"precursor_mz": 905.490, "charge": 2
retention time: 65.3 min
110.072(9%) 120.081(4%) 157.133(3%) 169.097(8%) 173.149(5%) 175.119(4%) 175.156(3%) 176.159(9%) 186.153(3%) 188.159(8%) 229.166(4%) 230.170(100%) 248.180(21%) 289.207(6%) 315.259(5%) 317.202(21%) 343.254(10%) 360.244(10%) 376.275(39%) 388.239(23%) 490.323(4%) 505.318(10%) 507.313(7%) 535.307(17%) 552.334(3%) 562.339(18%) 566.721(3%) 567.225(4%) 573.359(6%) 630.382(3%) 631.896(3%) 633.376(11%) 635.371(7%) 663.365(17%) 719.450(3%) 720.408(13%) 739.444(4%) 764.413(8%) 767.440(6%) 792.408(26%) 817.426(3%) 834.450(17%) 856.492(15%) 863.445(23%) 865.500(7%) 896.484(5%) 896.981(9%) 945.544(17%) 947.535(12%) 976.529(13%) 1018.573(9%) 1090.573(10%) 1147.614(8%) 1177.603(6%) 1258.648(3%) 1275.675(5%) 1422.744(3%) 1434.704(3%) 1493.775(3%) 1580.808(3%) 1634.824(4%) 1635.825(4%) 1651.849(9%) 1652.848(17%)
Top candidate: [TMT6plex]-SAFQEALNSAGEK[TMT6plex]
Conf.: 0.99
Runners-up: n/a
Mods: a TMT 6/10/11-plex tag on the N-terminus and a TMT 6/10/11-plex tag on K13
Monoisotopic mass: 1808.9674 Da
Explained intensity: 69%
Bond coverage: 12 of 12
Protein: Thioredoxin (TXN, O97508)
Protein positions: 9-21
Protein's organism: Equus caballus
Order not fixed by the main ion series: none
Peaks accounted for: 120.081 imm. F | 230.170 whole tag | 289.207 a1 | 317.202 b1 | 360.244 a2 | 376.275 y1 | 388.239 b2 | 505.318 y2 | 507.313 a3 | 535.307 b3 | 562.339 y3 | 633.376 y4 | 635.371 a4 | 663.365 b4 | 720.408 y5 | 764.413 a5 | 792.408 b5 | 817.426 y6-NH3 | 834.450 y6 | 863.445 b6 | 896.484 prec-H2O²⁺ | 896.981 prec-NH3²⁺ | 947.535 y7 | 976.529 b7 | 1018.573 y8 | 1090.573 b8 | 1147.614 y9 | 1177.603 b9 | 1258.648 y10-NH3 | 1275.675 y10 | 1422.744 y11 | 1434.704 b12 | 1493.775 y12

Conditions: The sample is from Equus caballus. The study asks which molecular changes drive myofibrillar myopathy (MFM) in Warmblood horses. Gluteus medius biopsies from 5 MFM and 4 control Warmblood horses were profiled by TMT10 quantitative proteomics alongside a separate mRNA-seq dataset. Protease for the digest: trypsin. The mass spectrometer used for acquisition was Q Exactive HF.